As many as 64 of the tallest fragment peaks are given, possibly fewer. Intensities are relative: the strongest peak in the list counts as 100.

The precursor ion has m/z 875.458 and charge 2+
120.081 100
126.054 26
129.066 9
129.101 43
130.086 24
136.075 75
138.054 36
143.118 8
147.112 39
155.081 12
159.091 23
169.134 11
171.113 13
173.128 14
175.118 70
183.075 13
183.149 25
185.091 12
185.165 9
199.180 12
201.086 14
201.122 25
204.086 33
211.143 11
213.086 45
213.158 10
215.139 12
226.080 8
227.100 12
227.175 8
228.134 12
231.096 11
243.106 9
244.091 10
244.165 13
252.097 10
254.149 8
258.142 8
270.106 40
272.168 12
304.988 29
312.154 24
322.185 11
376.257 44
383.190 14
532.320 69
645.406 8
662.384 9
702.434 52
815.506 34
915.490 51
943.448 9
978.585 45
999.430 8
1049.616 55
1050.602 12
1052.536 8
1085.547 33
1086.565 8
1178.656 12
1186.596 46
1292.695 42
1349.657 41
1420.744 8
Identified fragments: {"immonium F": 120.081, "immonium Y": 136.075, "y1+": 175.118, "y4+": 532.320, "y9+": 1049.616, "y6+": 702.434, "y8+": 978.585, "b2-H2O+": 213.086, "y11+": 1292.695, "y7+": 815.506, "internal LP-CO": 183.149, "internal TV": 201.122, "b3-H2O+": 312.154, "internal TV-CO": 173.128, "internal EA": 201.086, "internal LG": 171.113, "internal EA-H2O": 183.075, "internal VQ": 228.134, "y10+": 1178.656, "y2+": 322.185, "b2+": 231.096, "internal LP": 211.143, "internal NE": 244.091, "internal QN": 243.106, "y12+": 1420.744, "internal LG-CO": 143.118, "internal NE-H2O": 226.080, "y5+": 645.406}
Shortlist:
1. ETVQNEAYLGLPIFR (0.99)
Elemental formula: C80H124N20O24
Calculated mass: 1748.9097 Da
Intensity explained: 53%
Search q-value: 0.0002
From protein: Splicing factor YJU2 (Yju2, Q9D6J3)
Residues: 61-75
Organism: Mus musculus

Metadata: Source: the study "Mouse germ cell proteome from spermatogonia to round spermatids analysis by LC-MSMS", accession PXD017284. The origin of the sample is Mus musculus. Proteolysis was carried out with trypsin. The instrument in this experiment was Q Exactive HF; ions were fragmented by HCD.